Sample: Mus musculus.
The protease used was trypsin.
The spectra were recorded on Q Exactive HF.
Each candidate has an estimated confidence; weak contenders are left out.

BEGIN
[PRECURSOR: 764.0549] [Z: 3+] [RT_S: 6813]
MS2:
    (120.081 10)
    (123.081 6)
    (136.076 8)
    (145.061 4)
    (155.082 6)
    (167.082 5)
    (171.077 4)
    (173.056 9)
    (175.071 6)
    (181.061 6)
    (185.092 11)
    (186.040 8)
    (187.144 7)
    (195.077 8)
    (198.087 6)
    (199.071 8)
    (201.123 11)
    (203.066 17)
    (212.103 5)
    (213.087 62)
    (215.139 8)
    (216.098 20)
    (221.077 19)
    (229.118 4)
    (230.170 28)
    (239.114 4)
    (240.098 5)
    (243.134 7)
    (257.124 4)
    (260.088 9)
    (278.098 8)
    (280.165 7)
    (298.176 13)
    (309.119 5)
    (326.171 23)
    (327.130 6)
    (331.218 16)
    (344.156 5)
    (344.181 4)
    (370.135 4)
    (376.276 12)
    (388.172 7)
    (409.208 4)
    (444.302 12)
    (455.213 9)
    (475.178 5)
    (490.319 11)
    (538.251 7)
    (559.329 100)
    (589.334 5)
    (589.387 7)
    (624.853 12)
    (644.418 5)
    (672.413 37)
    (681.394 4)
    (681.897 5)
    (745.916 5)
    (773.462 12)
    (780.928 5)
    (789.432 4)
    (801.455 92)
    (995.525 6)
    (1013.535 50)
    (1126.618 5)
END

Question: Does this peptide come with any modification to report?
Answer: Yes; a TMT 6/10/11-plex tag on the N-terminus and deamidation on N18.

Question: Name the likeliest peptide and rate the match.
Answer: {"[TMT6plex]-TIDIEPDIETLLSQQSGN[Deamidated]S": "95%"}

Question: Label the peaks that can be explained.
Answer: 559.329 = b(3), 801.455 = b(5), 213.087 = int PD, 1013.535 = b(7), 672.413 = b(4), 230.170 = cleaved tag, 326.171 = int PDI, 216.098 = int SQ, 221.077 = y(2), 203.066 = y(2)-18, 331.218 = b(1), 773.462 = a(5), 444.302 = b(2), 185.092 = int PD-28, 201.123 = int LS, 260.088 = y(3)-18, 455.213 = int DIEP, 173.056 = int GN[Deamidated], 278.098 = y(3), 215.139 = int TL, 187.144 = int TL-28, 243.134 = int IE, 198.087 = int SQ-18, 995.525 = b(7)-18, 1126.618 = b(8), 644.418 = a(4), 475.178 = y(5)-18, 344.156 = int SQQ, 229.118 = int ID, 145.061 = int SG, 257.124 = int QQ, 344.181 = int IET